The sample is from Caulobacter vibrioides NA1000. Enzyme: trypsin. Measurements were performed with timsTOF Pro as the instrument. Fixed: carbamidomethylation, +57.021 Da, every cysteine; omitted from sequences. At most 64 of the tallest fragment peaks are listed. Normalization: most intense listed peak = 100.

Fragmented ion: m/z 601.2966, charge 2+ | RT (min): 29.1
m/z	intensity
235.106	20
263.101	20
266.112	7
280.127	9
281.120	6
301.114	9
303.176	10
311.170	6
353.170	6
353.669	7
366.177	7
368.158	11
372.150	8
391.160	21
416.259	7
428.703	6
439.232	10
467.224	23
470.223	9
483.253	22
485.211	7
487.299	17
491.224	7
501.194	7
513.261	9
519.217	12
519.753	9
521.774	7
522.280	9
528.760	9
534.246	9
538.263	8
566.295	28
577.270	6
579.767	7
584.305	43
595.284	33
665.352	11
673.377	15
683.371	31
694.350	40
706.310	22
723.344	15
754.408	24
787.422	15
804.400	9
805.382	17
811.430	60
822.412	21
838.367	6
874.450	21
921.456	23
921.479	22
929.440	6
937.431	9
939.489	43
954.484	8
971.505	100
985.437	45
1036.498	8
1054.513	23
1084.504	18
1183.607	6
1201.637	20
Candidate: FDQGAVTHEVV, probability 0.99
Calculated mass: 1200.5775 Da
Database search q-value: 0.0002
Organism: Caulobacter vibrioides
Cleavage: one end was not made by the enzyme
Residues whose order the peaks leave open: none
What each peak is:
m/z 483.253: y4
m/z 584.305: y5
m/z 683.371: y6
m/z 754.408: y7
m/z 811.430: y8
m/z 939.489: y9
m/z 1054.513: y10
m/z 263.101: b2
m/z 391.160: b3
m/z 519.217: b5
m/z 428.703: b8++
m/z 985.437: b9
m/z 1084.504: b10
m/z 566.295: y5-H2O
m/z 921.479: y9-H2O
m/z 1036.498: y10-H2O
m/z 534.246: b10-NH3++
m/z 235.106: a2
m/z 491.224: a5
m/z 301.114: internal-DQG
m/z 366.177: internal-HEV
m/z 368.158: internal-THE
m/z 372.150: internal-DQGA
m/z 467.224: internal-VTHE